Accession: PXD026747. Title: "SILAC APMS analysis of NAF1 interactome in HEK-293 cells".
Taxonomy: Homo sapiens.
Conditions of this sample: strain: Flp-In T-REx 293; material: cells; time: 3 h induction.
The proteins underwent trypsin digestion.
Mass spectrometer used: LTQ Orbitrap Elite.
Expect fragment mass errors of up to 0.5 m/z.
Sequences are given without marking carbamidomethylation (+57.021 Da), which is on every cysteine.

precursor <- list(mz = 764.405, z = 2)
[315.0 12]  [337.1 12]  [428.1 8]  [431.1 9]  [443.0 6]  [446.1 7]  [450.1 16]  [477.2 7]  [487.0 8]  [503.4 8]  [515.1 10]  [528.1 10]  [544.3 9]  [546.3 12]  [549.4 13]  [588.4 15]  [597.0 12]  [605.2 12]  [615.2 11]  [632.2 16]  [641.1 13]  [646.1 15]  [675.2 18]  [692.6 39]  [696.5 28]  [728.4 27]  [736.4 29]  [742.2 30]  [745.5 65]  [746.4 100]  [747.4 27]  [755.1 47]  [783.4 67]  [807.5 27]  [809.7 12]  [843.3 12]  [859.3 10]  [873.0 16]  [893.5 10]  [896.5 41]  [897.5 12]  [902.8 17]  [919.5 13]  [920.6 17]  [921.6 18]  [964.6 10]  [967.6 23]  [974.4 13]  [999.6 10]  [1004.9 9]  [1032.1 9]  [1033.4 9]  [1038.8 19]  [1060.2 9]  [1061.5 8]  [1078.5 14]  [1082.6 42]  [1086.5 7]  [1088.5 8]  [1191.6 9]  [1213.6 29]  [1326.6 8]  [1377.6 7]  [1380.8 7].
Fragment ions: 337.1 [y3], 549.4 [y5], 696.5 [y6], 783.4 [y7], 896.5 [y8], 967.6 [y9], 1082.6 [y10], 1213.6 [y11], 1326.6 [y12], 315.0 [b3], 446.1 [b4], 632.2 [b6], 745.5 [b7], 1078.5 [b10], 1191.6 [b11], 1377.6 [b13], 428.1 [b4-H2O], 544.3 [b5-NH3], 615.2 [b6-NH3], 728.4 [b7-NH3], 1061.5 [b10-NH3], 755.1 [parent-H2O^2], 897.5 [y8 isotope]
Call: SNLMDAISFVLGEK[+4.0251] - 99%
Mods: a SILAC label on K14
Elemental formula: C67H106[2H]4N16O22S
Share of listed intensity explained: 44%
Protein match: Structural maintenance of chromosomes protein 1A (SMC1A, Q14683)
Protein positions: 39-52
Species: Homo sapiens
Measured neutral mass: 1526.795 Da
Order taken from the database: S1-N2, G12-E13